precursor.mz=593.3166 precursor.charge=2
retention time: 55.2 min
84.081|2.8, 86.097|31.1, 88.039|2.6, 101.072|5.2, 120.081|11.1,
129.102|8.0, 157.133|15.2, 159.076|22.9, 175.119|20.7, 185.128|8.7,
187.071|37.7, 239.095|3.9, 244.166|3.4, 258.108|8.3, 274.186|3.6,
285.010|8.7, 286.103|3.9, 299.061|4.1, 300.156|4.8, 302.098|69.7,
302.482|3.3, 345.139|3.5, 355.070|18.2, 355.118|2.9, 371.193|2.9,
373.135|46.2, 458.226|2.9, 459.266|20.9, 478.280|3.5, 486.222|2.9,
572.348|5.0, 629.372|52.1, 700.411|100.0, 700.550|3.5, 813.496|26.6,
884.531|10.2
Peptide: DADAIAGLGQVR
Confidence: 75%
Competing matches: DADALAGLGQVR 25%
These differ only by I and L, which have the same mass.
Observed mass: 1184.619 Da
Explained peaks under the best match: [(86.097, "immonium L/I"), (88.039, "a1"), (101.072, "immonium Q"), (157.133, "AI-CO internal"), (159.076, "a2"), (175.119, "y1"), (185.128, "AI internal"), (187.071, "b2"), (258.108, "ADA internal"), (274.186, "y2"), (300.156, "DAI internal"), (302.098, "b3"), (345.139, "a4"), (371.193, "ADAI internal"), (373.135, "b4"), (458.226, "a5"), (459.266, "y4"), (486.222, "b5"), (572.348, "y5"), (629.372, "y6"), (700.411, "y7"), (813.496, "y8"), (884.531, "y9")]

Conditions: This sample is of Microbacterium sp. origin. Protease for the digest: trypsin. Note that the instrument was Q Exactive HF.